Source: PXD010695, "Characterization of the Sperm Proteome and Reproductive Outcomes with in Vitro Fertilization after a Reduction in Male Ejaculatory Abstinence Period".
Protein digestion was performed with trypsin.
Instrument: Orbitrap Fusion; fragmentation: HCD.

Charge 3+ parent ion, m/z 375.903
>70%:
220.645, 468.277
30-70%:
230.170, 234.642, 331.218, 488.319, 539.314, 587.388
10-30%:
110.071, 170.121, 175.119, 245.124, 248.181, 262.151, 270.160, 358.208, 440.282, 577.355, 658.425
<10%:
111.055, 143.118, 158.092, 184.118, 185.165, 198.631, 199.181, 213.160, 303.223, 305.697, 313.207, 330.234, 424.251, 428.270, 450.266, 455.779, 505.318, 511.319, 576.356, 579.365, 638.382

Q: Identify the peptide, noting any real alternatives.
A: (tmt)-THAVILSR, secure, 99%

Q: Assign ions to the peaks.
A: 175.119 y1 +R, 262.151 y2 +S, 488.319 y4 +IL, 587.388 y5 +V, 658.425 y6 +A, 331.218 b1 +(tmt)-T, 468.277 b2 +H, 234.642 b2++, 539.314 b3 +A, 270.160 b3++, 638.382 b4 +V, 158.092 y1-NH3, 245.124 y2-NH3, 358.208 y3-NH3, 450.266 b2-H2O, 303.223 a1, 440.282 a2, 511.319 a3, 185.165 internal-VI-CO, 213.160 internal-VI, 110.071 H immonium, 230.170 tag ion